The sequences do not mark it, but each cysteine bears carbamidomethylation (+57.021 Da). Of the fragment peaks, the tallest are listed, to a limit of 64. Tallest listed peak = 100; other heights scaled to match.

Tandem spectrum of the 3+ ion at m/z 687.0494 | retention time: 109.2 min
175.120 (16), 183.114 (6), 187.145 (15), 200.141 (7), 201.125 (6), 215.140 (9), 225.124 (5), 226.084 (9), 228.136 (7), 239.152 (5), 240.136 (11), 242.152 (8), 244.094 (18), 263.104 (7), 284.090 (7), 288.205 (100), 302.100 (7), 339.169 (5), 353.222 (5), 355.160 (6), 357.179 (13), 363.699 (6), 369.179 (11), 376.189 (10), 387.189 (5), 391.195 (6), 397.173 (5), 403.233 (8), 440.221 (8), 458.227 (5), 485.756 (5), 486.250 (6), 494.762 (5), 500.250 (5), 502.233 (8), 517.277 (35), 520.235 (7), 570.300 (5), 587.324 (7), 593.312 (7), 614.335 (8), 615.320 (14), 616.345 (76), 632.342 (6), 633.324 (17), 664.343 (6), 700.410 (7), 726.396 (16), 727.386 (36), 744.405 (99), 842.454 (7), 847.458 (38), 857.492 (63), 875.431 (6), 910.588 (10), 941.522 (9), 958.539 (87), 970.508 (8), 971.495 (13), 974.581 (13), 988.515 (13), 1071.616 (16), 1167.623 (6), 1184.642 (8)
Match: QKDFLINELTIQVNDLR
Assignment confidence: 0.99
Other contenders: none
Theoretical neutral mass: 2058.1110 Da; Intensity explained: 76%; From protein: Troponin I (IscW_ISCW023443, B7QKT0); Residues: 111-127; Stretches of unproven order: Q1-L5, I6-E8
Peak assignments:
| m/z | ion |
|---|---|
| 175.120 | y1 |
| 187.145 | int. LT-CO |
| 200.141 | int. IN-CO |
| 215.140 | int. LT |
| 226.084 | int. NE-H2O |
| 228.136 | int. IN |
| 239.152 | b2-H2O |
| 240.136 | b2-NH3 |
| 242.152 | int. IQ |
| 244.094 | int. NE |
| 263.104 | int. DF |
| 288.205 | y2 |
| 339.169 | int. INE-H2O |
| 355.160 | b3-NH3 |
| 357.179 | int. INE |
| 363.699 | y6-H2O 2+ |
| 376.189 | int. DFL |
| 403.233 | y3 |
| 458.227 | int. NELT |
| 485.756 | b8-H2O 2+ |
| 486.250 | b8-NH3 2+ |
| 494.762 | b8 2+ |
| 500.250 | y4-NH3 |
| 502.233 | b4-NH3 |
| 517.277 | y4 |
| 593.312 | b10-NH3 2+ |
| 614.335 | b5-H2O |
| 615.320 | b5-NH3 |
| 616.345 | y5 |
| 632.342 | b5 |
| 726.396 | y6-H2O |
| 744.405 | y6 |
| 842.454 | b7-NH3 |
| 857.492 | y7 |
| 958.539 | y8 |
| 970.508 | b8-H2O |
| 971.495 | b8-NH3 |
| 988.515 | b8 |
| 1071.616 | y9 |
| 1184.642 | b10-H2O |

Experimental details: The study's record names Ixodes scapularis and Oryctolagus cuniculus. Sample details: extract: urea protein extract, trypsin digest. Proteins were subjected to digestion with trypsin. Instrument of acquisition: Q Exactive HF.